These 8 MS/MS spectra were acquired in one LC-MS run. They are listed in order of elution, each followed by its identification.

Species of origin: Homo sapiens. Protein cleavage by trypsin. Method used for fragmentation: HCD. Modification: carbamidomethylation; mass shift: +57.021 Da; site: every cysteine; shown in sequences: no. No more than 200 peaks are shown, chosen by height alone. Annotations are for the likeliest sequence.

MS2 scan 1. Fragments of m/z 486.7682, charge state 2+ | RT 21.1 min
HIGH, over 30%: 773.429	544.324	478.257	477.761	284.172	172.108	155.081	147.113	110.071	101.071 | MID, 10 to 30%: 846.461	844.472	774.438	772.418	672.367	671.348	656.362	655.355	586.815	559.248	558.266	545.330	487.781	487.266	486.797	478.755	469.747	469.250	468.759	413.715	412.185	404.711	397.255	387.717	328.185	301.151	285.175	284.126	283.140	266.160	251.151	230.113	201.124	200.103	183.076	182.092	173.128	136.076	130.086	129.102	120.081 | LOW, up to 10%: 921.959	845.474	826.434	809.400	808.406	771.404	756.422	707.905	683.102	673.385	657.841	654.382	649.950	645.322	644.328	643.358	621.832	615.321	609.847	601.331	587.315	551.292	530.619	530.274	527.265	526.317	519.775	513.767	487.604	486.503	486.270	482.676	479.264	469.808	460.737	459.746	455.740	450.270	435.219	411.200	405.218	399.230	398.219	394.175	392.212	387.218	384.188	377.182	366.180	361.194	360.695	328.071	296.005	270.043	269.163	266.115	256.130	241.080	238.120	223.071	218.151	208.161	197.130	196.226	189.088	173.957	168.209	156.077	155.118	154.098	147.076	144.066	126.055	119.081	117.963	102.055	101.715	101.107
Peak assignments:
147.113  y1 +K
284.172  y2 +H
397.255  y3 +L
544.324  y4 +F
773.429  y6 +TQ
387.218  y6(2+)
844.472  y7 +A
200.103  b2 +QA
301.151  b3 +T
413.715  b7(2+)
129.102  y1-H2O
130.086  y1-NH3
266.160  y2-H2O
526.317  y4-H2O
655.355  y5-NH3
328.185  y5-NH3(2+)
182.092  b2-H2O
183.076  b2-NH3
283.140  b3-H2O
284.126  b3-NH3
411.200  b4-H2O
412.185  b4-NH3
558.266  b5-H2O
559.248  b5-NH3
671.348  b6-H2O
808.406  b7-H2O
404.711  b7-H2O(2+)
101.071  a1
172.108  a2
477.761  parent-H2O(2+)
478.257  parent-NH3(2+)
230.113  int(TQ)
251.151  int(LH)
377.182  int(TQF)
398.219  int(FLH)
101.107  imm. K
110.071  imm. H
120.081  imm. F
285.175  y2 iso1
478.755  parent-NH3(2+) iso1
545.330  y4 iso1
656.362  y5-NH3 iso1
774.438  y6 iso1
845.474  y7 iso1
Suggested sequence: QATQFLHK
Conf.: 0.99
Precursor error: +3.1 ppm | Neutral mass: 971.522 Da | Order not fixed by the main ion series: none

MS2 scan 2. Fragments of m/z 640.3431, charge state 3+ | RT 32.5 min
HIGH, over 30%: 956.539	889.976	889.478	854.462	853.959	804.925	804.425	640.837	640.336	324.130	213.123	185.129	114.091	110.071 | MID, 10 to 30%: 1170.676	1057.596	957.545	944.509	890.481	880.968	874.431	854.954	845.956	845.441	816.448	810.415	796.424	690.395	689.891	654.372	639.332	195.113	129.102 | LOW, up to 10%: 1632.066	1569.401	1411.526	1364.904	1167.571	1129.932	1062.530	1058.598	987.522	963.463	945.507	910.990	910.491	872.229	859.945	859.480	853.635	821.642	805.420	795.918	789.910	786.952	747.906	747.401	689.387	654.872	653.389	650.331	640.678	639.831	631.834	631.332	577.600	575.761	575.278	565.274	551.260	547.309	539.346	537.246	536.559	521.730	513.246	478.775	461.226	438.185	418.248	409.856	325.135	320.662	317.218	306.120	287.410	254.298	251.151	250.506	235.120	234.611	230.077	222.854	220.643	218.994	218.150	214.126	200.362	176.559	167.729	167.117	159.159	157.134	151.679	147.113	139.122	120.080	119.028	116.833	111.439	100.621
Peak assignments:
147.113  y1 +K
539.346  y4 +HRV
653.389  y5 +N
816.448  y6 +Y
944.509  y7 +Q
1057.596  y8 +L
1170.676  y9 +L
654.372  y10(2+) +H
689.891  y11(2+) +A
747.401  y12(2+) +D
804.425  y13(2+) +N
853.959  y14(2+) +V
889.478  y15(2+) +A
213.123  b2 +[Acetyl]-VA
129.102  y1-H2O
795.918  y13-NH3(2+)
845.441  y14-NH3(2+)
880.968  y15-NH3(2+)
195.113  b2-H2O
114.091  a1
185.129  a2
230.077  int(ND)
251.151  int(HL)
324.130  int(DAH)
110.071  imm. H
214.126  b2 iso1
325.135  int(DAH) iso1
654.872  y10(2+) iso1
690.395  y11(2+) iso1
747.906  y12(2+) iso1
796.424  y13-NH3(2+) iso1
804.925  y13(2+) iso1
805.420  y13(2+) iso2
854.462  y14(2+) iso1
889.976  y15(2+) iso1
890.481  y15(2+) iso2
945.507  y7 iso1
1058.598  y8 iso1
Suggested sequence: [Acetyl]-VAVNDAHLLQYNHRVK
Conf.: 0.99
Precursor error: -5.1 ppm | Neutral mass: 1918.007 Da | Order not fixed by the main ion series: H13-V15

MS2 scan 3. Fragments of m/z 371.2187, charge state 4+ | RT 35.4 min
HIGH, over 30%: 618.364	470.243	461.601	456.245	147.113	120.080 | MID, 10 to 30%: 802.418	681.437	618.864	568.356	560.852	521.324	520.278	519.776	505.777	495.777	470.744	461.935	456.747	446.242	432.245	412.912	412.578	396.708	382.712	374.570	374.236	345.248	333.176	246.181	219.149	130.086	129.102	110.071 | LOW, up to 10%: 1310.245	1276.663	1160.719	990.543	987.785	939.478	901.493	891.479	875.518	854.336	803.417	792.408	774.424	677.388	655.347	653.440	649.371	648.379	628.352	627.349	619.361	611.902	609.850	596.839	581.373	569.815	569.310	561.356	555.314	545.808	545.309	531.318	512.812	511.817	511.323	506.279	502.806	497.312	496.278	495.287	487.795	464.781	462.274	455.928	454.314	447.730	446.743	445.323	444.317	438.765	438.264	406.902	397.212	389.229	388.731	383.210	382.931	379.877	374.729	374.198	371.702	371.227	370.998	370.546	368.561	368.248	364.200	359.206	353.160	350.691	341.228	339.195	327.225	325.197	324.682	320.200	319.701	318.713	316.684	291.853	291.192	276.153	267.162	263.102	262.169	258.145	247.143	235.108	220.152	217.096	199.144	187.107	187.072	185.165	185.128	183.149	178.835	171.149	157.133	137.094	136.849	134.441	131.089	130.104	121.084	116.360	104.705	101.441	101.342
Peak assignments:
147.113  y1 +K
246.181  y2 +V
345.248  y3 +V
444.317  y4 +V
581.373  y5 +H
291.192  y5(2+)
319.701  y6(2+) +G
560.852  y10(2+)
374.236  y10(3+)
618.364  y11(2+) +D
412.578  y11(3+)
461.601  y12(3+) +F
247.143  b2 +VF
901.493  b8
519.776  b9(2+) +H
569.310  b10(2+) +V
379.877  b10(3+)
129.102  y1-H2O
130.086  y1-NH3
502.806  y9-NH3(2+)
219.149  a2
171.149  int(VV-CO)
199.144  int(VV)
235.108  int(FD-CO)
263.102  int(FD)
110.071  imm. H
120.080  imm. F
121.084  imm. F iso1
130.104  y1-H2O iso1
131.089  y1-NH3 iso1
220.152  a2 iso1
320.200  y6(2+) iso1
374.570  y10(3+) iso1
412.912  y11(3+) iso1
445.323  y4 iso1
461.935  y12(3+) iso1
462.274  y12(3+) iso2
520.278  b9(2+) iso1
561.356  y10(2+) iso1
569.815  b10(2+) iso1
618.864  y11(2+) iso1
619.361  y11(2+) iso2
Suggested sequence: VFDVRLNGHVVVK
Conf.: 0.99
Precursor error: -3.9 ppm | Neutral mass: 1480.846 Da | Order not fixed by the main ion series: V4-N7

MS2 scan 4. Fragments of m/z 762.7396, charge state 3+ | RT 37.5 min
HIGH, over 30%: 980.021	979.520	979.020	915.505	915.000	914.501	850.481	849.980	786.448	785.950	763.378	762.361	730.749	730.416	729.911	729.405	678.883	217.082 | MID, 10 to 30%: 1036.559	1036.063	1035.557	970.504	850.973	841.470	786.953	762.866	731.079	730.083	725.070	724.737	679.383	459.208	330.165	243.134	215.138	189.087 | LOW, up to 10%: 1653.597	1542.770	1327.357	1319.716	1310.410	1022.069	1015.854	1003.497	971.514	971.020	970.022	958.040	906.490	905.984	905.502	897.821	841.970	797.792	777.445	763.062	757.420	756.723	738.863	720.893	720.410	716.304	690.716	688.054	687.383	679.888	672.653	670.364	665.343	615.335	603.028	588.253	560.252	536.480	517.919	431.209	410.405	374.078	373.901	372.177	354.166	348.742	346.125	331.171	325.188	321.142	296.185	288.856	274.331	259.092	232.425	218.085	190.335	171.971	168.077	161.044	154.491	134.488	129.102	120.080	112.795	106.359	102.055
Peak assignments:
678.883  y12(2+)
729.405  y13(2+) +T
785.950  y14(2+) +L
849.980  y15(2+) +Q
914.501  y16(2+) +E
979.020  y17(2+) +E
1035.557  y18(2+) +L
690.716  y18(3+)
217.082  b2 +SE
330.165  b3 +L
459.208  b4 +E
588.253  b5 +E
716.304  b6 +Q
129.102  y1-H2O
670.364  y12-NH3(2+)
720.410  y13-H2O(2+)
720.893  y13-NH3(2+)
777.445  y14-NH3(2+)
841.470  y15-NH3(2+)
905.502  y16-H2O(2+)
905.984  y16-NH3(2+)
970.022  y17-H2O(2+)
189.087  a2
560.252  a5
756.723  parent-H2O(3+)
215.138  int(LT)
243.134  int(EL)
259.092  int(EE)
354.166  int(ELE-H2O)
372.177  int(ELE)
102.055  imm. E
218.085  b2 iso1
331.171  b3 iso1
679.383  y12(2+) iso1
679.888  y12(2+) iso2
729.911  y13(2+) iso1
786.448  y14(2+) iso1
786.953  y14(2+) iso2
841.970  y15-NH3(2+) iso1
850.481  y15(2+) iso1
906.490  y16-NH3(2+) iso1
915.000  y16(2+) iso1
915.505  y16(2+) iso2
979.520  y17(2+) iso1
980.021  y17(2+) iso2
1036.063  y18(2+) iso1
1036.559  y18(2+) iso2
Suggested sequence: SELEEQLTPVAEETRARLSK
Conf.: 0.90
Precursor error: +4.7 ppm | Neutral mass: 2285.197 Da | Order not fixed by the main ion series: S1-E2, P9-K20

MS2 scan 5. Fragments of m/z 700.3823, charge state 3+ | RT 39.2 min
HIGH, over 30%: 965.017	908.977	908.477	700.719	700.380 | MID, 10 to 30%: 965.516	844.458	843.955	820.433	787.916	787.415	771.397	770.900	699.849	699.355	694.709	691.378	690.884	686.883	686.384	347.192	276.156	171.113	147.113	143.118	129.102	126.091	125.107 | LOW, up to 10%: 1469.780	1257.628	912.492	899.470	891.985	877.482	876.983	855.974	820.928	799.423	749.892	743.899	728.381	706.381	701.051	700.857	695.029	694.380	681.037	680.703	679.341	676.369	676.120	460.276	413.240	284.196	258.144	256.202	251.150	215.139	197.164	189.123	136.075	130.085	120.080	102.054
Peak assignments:
147.113  y1 +K
276.156  y2 +E
347.192  y3 +A
460.276  y4 +L
686.384  y13(2+)
743.899  y14(2+) +D
787.415  y15(2+) +S
843.955  y16(2+) +L
908.477  y17(2+) +E
965.017  y18(2+) +L
171.113  b1 +[Acetyl]-K
284.196  b2 +L
413.240  b3 +E
728.381  b6 +LSD
706.381  b13(2+)
770.900  b14(2+) +E
820.433  b15(2+) +V
876.983  b16(2+) +L
912.492  b17(2+) +A
129.102  y1-H2O
130.085  y1-NH3
258.144  y2-H2O
899.470  y17-H2O(2+)
143.118  a1
256.202  a2
694.380  parent-H2O(3+)
694.709  parent-NH3(3+)
700.380  parent(3+)
102.054  imm. E
686.883  y13(2+) iso1
700.719  parent(3+) iso1
701.051  parent(3+) iso2
771.397  b14(2+) iso1
787.916  y15(2+) iso1
820.928  b15(2+) iso1
844.458  y16(2+) iso1
877.482  b16(2+) iso1
908.977  y17(2+) iso1
965.516  y18(2+) iso1
Suggested sequence: [Acetyl]-KLELSDNRVSGGLEVLAEK
Conf.: 0.99
Precursor error: -0.9 ppm | Neutral mass: 2098.125 Da | Order not fixed by the main ion series: N7-L13

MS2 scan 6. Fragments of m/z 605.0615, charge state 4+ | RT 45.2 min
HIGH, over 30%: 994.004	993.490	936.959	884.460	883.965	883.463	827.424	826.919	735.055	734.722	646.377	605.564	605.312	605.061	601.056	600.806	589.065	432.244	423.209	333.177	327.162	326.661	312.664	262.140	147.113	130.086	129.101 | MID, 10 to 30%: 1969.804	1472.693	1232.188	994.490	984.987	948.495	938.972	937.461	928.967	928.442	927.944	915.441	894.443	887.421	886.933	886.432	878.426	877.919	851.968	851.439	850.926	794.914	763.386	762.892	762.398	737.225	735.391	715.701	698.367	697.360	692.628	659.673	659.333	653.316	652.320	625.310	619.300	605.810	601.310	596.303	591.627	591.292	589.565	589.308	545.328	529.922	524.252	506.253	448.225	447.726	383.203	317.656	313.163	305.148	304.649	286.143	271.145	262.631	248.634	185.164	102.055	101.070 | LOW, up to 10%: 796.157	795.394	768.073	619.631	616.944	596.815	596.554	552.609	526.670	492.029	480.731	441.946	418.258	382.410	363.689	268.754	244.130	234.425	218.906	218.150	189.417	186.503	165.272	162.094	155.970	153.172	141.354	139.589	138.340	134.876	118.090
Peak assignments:
147.113  y1 +K
262.140  y2 +D
333.177  y3 +A
432.244  y4 +V
545.328  y5 +I
646.377  y6 +T
762.398  y13(2+)
826.919  y14(2+) +E
883.463  y15(2+) +L
589.308  y15(3+)
423.209  b3 +ERH
524.252  b4 +T
262.631  b4(2+)
652.320  b5 +Q
326.661  b5(2+)
383.203  b6(2+) +L
894.443  b7 +E
447.726  b7(2+)
1472.693  b11
529.922  b12(3+) +D
886.432  b14(2+) +IA
591.292  b14(3+)
936.959  b15(2+) +T
993.490  b16(2+) +I
129.101  y1-H2O
130.086  y1-NH3
244.130  y2-H2O
794.914  y14-CH4SO(2+)
938.972  y16-NH3(2+)
506.253  b4-H2O
317.656  b5-H2O(2+)
877.919  b14-NH3(2+)
927.944  b15-H2O(2+)
984.987  b16-NH3(2+)
102.055  a1
589.065  parent-CH4SO(4+)
600.806  parent-NH3(4+)
605.061  parent(4+)
101.070  imm. Q
327.162  b5(2+) iso1
448.225  b7(2+) iso1
591.627  b14(3+) iso1
601.056  parent-NH3(4+) iso1
601.310  parent-NH3(4+) iso2
605.312  parent(4+) iso1
605.564  parent(4+) iso2
605.810  parent(4+) iso3
827.424  y14(2+) iso1
878.426  b14-NH3(2+) iso1
883.965  y15(2+) iso1
884.460  y15(2+) iso2
886.933  b14(2+) iso1
928.442  b15-H2O(2+) iso1
937.461  b15(2+) iso1
Suggested sequence: ERHTQLEQM[Oxidation]FRDIATIVADK
Conf.: 0.99
Precursor error: +0.0 ppm | Neutral mass: 2416.217 Da | Order not fixed by the main ion series: E1-H3, Q8-R11, I13-A14

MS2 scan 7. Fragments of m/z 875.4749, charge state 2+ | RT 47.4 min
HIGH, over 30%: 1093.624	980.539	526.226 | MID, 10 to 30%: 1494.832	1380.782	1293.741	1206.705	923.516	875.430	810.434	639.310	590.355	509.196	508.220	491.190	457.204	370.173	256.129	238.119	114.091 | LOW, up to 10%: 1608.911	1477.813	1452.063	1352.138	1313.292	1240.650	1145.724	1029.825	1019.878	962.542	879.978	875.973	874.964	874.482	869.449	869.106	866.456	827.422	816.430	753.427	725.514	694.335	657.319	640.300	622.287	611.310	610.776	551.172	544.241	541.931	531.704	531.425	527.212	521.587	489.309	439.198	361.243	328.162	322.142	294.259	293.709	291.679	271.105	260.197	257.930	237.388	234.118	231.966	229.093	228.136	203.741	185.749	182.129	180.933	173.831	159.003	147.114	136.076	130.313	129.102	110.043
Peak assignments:
147.114  y1 +K
260.197  y2 +L
361.243  y3 +T
489.309  y4 +Q
590.355  y5 +T
753.427  y6 +Y
810.434  y7 +G
923.516  y8 +L
980.539  y9 +G
1093.624  y10 +I
1206.705  y11 +L
1293.741  y12 +S
1380.782  y13 +S
1494.832  y14 +N
256.129  b2 +[Acetyl]-VN
370.173  b3 +N
457.204  b4 +S
544.241  b5 +S
657.319  b6 +L
827.422  b8 +IG
129.102  y1-H2O
962.542  y9-H2O
1477.813  y14-NH3
238.119  b2-H2O
439.198  b4-H2O
526.226  b5-H2O
527.212  b5-NH3
639.310  b6-H2O
640.300  b6-NH3
114.091  a1
228.136  a2
866.456  parent-H2O(2+)
229.093  int(NN)
322.142  int(GYT)
136.076  imm. Y
Suggested sequence: [Acetyl]-VNNSSLIGLGYTQTLK
Conf.: 0.99
Precursor error: +2.5 ppm | Neutral mass: 1748.935 Da | Order not fixed by the main ion series: V1-N2

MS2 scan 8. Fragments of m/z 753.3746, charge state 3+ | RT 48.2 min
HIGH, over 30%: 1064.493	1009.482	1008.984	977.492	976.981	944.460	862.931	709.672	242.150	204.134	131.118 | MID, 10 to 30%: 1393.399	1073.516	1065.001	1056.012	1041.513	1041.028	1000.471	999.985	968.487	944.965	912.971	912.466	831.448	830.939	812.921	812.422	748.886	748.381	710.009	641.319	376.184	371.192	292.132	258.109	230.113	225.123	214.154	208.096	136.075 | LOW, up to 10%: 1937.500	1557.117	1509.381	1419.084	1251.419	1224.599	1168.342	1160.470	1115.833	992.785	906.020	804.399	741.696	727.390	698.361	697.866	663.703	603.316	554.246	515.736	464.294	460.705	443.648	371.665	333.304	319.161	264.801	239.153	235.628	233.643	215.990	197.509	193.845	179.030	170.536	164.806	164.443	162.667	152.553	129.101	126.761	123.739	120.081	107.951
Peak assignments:
204.134  y2 +GK
319.161  y3 +D
376.184  y4 +G
603.316  y6 +LN
641.319  y11(2+)
697.866  y12(2+) +I
748.381  y13(2+) +T
812.422  y14(2+) +Q
862.931  y15(2+) +T
944.460  y16(2+) +Y
1008.984  y17(2+) +E
242.150  b2 +LQ
371.192  b3 +E
977.492  b8
129.101  y1-H2O
830.939  y15-CH4SO(2+)
912.466  y16-CH4SO(2+)
999.985  y17-H2O(2+)
1000.471  y17-NH3(2+)
1064.493  y18-NH3(2+)
225.123  b2-NH3
214.154  a2
230.113  int(TQ)
258.109  int(QE)
120.081  imm. F
136.075  imm. Y
748.886  y13(2+) iso1
812.921  y14(2+) iso1
831.448  y15-CH4SO(2+) iso1
912.971  y16-CH4SO(2+) iso1
944.965  y16(2+) iso1
1009.482  y17(2+) iso1
1065.001  y18-NH3(2+) iso1
Suggested sequence: LQEYTQTILRM[Oxidation]FDLNGDGK
Conf.: 0.99
Precursor error: -1.3 ppm | Neutral mass: 2257.102 Da | Order not fixed by the main ion series: L1-Q2, L9-D13, L14-N15, G18-K19